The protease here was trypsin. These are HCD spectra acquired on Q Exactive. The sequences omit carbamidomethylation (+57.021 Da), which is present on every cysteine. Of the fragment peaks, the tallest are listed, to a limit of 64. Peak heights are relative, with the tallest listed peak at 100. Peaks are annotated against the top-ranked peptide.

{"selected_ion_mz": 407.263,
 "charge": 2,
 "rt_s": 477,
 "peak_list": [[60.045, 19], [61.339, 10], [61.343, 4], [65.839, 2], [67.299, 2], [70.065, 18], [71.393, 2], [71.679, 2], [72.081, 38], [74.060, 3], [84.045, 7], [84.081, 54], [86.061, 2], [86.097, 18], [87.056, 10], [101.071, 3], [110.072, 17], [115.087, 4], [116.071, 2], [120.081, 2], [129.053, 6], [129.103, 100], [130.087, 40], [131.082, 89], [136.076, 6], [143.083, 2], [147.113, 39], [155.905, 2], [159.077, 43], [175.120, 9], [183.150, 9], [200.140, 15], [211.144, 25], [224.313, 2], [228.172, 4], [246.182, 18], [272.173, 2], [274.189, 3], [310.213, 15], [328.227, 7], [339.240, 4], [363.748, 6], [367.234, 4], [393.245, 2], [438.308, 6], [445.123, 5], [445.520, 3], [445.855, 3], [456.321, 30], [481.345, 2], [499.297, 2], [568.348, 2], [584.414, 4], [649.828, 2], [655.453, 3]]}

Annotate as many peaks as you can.
70.065 -> immonium P; 72.081 -> immonium V; 74.060 -> a1; 84.081 -> immonium K-NH3; 86.097 -> immonium L/I; 129.103 -> y1-H2O; 130.087 -> y1-NH3; 131.082 -> a2; 147.113 -> y1; 159.077 -> b2; 183.150 -> int LP-CO; 200.140 -> int AK; 211.144 -> int LP; 228.172 -> y2-H2O; 246.182 -> y2; 310.213 -> int LPV; 328.227 -> y6^2+; 339.240 -> int KLP; 438.308 -> y4-H2O; 456.321 -> y4; 568.348 -> b6; 584.414 -> y5; 655.453 -> y6

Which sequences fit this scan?
TGAKLPVK (very likely, 95%)

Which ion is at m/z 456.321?
For m/z 456.321, the assignment is y4: the last 4 residues (LPVK), charge 1+.

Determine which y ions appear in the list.
y1, y2, y4, y5 and y6.